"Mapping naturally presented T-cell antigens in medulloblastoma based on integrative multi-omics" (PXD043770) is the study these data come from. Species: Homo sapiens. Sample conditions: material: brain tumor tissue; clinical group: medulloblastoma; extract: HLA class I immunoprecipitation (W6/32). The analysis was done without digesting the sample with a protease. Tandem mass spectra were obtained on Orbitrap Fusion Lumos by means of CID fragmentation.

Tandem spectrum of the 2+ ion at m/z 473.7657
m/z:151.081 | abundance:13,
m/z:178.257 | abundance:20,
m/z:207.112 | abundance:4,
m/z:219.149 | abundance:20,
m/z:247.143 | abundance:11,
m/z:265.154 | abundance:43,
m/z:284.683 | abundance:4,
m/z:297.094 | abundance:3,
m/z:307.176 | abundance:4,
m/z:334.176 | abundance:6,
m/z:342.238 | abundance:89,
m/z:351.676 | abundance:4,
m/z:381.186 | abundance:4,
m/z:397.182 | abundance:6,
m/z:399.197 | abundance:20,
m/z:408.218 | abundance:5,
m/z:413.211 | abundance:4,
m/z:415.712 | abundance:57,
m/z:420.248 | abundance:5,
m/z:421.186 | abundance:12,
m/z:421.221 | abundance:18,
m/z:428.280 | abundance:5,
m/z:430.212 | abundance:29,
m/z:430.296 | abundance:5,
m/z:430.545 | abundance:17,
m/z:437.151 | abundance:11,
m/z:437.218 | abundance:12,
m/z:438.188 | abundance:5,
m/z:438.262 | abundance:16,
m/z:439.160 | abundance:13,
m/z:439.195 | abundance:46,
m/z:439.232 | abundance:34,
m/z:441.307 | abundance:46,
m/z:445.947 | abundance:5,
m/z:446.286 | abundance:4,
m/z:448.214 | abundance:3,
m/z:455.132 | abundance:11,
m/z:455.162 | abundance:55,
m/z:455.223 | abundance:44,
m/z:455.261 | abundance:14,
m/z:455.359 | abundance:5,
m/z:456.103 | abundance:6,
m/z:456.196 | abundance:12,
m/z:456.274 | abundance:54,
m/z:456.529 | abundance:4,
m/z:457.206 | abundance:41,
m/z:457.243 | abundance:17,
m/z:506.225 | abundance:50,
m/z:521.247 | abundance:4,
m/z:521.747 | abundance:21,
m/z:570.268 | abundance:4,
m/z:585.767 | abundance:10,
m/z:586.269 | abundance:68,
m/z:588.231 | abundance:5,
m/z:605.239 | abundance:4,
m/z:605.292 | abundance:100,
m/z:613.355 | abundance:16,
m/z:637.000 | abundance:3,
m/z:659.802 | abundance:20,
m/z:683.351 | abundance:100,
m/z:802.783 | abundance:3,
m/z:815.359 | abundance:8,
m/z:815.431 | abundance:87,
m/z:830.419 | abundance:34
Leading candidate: AYVGDVPIL (confidence 99%)
Molecular formula: C45H71N9O13
Mass error: -0.3 ppm
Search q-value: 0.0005
From protein: Serine/threonine-protein phosphatase 6 regulatory ankyrin repeat subunit C (ANKRD52, Q8NB46)
Measured neutral mass: 945.517 Da
Order not fixed by the main ion series: A1-V3, G4-D5, P7-I8
Assignments: 207.11 -> a2, 334.18 -> b3, 342.24 -> y3, 441.31 -> y4, 506.23 -> b5, 605.29 -> b6, 613.36 -> y6, 815.43 -> b8